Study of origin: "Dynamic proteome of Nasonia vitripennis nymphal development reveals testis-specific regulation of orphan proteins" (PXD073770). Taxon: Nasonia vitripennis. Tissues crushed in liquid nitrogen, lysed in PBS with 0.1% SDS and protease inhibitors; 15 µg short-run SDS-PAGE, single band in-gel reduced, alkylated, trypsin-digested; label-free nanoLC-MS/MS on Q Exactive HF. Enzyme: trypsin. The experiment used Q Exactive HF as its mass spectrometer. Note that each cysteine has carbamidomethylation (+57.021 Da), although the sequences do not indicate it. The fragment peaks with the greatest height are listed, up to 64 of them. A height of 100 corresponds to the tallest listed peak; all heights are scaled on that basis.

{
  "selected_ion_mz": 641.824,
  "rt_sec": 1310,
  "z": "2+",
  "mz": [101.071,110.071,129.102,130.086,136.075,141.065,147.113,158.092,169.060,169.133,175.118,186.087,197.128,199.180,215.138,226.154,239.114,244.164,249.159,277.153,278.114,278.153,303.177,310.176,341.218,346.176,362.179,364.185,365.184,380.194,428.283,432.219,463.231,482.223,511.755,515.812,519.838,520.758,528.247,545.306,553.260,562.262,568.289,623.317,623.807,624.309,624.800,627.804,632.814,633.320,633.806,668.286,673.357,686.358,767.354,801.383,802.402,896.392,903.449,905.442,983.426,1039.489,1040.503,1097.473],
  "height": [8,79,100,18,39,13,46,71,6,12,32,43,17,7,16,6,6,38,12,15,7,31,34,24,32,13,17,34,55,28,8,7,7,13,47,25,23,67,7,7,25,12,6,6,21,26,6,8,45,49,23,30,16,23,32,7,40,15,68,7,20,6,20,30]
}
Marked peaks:
| m/z | ion |
|---|---|
| 175.118 | y1 |
| 303.177 | y2 |
| 432.219 | y3 |
| 545.306 | y4 |
| 673.357 | y5 |
| 802.402 | y6 |
| 903.449 | y7 |
| 1040.503 | y8 |
| 520.758 | y8^2 |
| 380.194 | b3 |
| 158.092 | y1-17 |
| 511.755 | y8-18^2 |
| 568.289 | y9-18^2 |
| 362.179 | b3-18 |
| 463.231 | b4-18 |
| 482.223 | b8-17^2 |
| 215.138 | a2 |
| 632.814 | precursor-18^2 |
| 239.114 | int. HT |
| 101.071 | Imm-Q |
| 110.071 | Imm-H |
| 633.320 | precursor-18^2 M+1 |
Leading candidate: ELHTEQLEQR
Confidence in the match: firm
Other contenders: none
Modifications: none
Formula: C53H87N17O20
Theoretical neutral mass: 1281.6313 Da
Intensity explained: 42%
Bond coverage: 8 of 9
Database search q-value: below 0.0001
Protein's organism: Nasonia vitripennis
Residues the ladder does not order: E1-L2
Apparently also in the isolation window: NANSEVDAGDYK (2+, m/z 641.78): y1 147.113, b2 186.087, y2 310.176, y5 553.260, y6 668.286, y7 767.354, y8 896.392, y9 983.426, y10 1097.473